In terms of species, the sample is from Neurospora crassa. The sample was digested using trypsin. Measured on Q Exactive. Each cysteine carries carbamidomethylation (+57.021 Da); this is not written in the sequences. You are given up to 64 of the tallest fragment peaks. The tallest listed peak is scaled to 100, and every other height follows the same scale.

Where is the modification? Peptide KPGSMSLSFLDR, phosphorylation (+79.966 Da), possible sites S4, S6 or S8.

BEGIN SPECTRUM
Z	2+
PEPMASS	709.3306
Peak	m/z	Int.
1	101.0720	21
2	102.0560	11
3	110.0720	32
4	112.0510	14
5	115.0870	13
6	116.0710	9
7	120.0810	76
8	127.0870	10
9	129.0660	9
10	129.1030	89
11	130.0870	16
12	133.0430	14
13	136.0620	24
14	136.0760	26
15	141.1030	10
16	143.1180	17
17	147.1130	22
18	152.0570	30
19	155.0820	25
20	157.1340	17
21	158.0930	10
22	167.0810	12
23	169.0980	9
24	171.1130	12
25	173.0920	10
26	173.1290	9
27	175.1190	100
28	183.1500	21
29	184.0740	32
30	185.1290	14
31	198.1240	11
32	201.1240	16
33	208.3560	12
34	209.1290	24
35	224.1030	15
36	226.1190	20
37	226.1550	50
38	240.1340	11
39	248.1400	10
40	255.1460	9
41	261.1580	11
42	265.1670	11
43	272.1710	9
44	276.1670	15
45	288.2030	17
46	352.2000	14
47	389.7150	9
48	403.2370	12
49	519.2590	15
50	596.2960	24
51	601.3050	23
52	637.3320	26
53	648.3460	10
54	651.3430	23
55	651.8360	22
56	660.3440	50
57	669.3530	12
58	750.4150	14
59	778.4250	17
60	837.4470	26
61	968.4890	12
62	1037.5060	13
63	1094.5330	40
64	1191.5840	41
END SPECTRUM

Assigned site S4: KPGS(ph)MSLSFLDR. The observation of y7 at 837.4470 and y8 at 968.4890 is consistent with S4 and inconsistent with S6. Localization to S4 is in line with y5 at 637.3320, y6 at 750.4150 and y7 at 837.4470; localization to S8 is not.

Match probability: 99%
Assignments: 120.0810 (F immonium), 127.0870 (PG-CO internal), 155.0820 (PG internal), 158.0930 (y1-NH3), 173.1290 (SL-CO internal), 175.1190 (y1), 201.1240 (SL internal), 209.1290 (b2-NH3), 226.1550 (b2), 261.1580 (FL internal), 265.1670 (b3-H2O), 352.2000 (b4-H3PO4), 519.2590 (y9-H3PO4^2+), 596.2960 (y11-H3PO4^2+), 637.3320 (y5), 660.3440 (precursor-H3PO4^2+), 750.4150 (y6), 837.4470 (y7), 968.4890 (y8), 1037.5060 (y9-H3PO4), 1094.5330 (y10-H3PO4), 1191.5840 (y11-H3PO4)